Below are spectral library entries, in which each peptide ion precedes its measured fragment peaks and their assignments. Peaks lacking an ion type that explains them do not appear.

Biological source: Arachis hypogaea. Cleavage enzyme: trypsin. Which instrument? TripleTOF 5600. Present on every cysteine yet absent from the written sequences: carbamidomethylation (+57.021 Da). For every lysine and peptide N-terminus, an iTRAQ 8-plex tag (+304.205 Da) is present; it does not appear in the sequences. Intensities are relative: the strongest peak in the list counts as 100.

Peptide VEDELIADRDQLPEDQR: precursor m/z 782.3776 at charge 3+
(175.12, 29) [y1+]|(285.17, 11) [y2-H2O+]|(286.15, 12) [y2-NH3+]|(303.18, 100) [y2+]|(305.21, 9) [whole tag]|
(342.13, 8) [int. PED]|(374.12, 9) [int. EDE]|(401.18, 7) [y3-NH3+]|(404.28, 17) [b1+]|(418.20, 15) [y3+]|
(533.33, 8) [b2+]|(644.29, 9) [y5+]|(648.35, 17) [b3+]|(777.41, 9) [b4+]|(885.45, 13) [y7+]|
(890.50, 8) [b5+]|(971.46, 7) [y16++]|(1022.00, 11) [b15++]|(1156.55, 12) [y9+]|(1189.61, 10) [b8+]|
(1568.83, 9) [y13+]|(1701.88, 10) [b12+]
Assignment confidence: confident, 99%